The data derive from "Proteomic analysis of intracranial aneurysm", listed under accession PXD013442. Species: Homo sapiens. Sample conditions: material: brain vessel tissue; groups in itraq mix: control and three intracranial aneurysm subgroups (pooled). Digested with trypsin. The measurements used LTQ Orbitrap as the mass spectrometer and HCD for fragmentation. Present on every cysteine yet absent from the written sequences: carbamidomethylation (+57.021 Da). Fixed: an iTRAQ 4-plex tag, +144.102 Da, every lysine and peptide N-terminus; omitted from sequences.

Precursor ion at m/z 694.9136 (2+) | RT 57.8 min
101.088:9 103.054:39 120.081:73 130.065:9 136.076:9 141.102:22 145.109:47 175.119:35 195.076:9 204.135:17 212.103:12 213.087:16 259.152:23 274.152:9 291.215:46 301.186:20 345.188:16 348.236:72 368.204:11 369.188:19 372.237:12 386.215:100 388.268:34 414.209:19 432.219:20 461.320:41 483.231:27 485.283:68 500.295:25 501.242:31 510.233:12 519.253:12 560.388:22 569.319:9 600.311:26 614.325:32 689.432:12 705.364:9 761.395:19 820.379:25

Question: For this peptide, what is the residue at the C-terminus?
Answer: K (lysine).

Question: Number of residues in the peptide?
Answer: Its length is 10 residues.

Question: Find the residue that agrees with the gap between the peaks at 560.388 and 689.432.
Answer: Subtraction gives 129.044, which matches the residue mass of glutamate (E) (129.043).

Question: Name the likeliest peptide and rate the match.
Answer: NIQSLEVIGK
Assignment confidence: fairly confident, 90%

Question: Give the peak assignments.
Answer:
  291.215 y1
  348.236 y2
  461.320 y3
  560.388 y4
  689.432 y5
  259.152 b1
  372.237 b2
  500.295 b3
  569.319 b4-18
  145.109 intact tag

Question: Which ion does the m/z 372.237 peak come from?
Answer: At m/z 372.237: b2, corresponding to the first 2 residues (NI), charge 1+.

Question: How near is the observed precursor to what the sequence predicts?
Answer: Against the calculated m/z of 694.9212, the error is -10.9 ppm.

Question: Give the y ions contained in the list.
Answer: y1, y2, y3, y4 and y5.

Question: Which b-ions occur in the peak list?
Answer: b1, b2 and b3.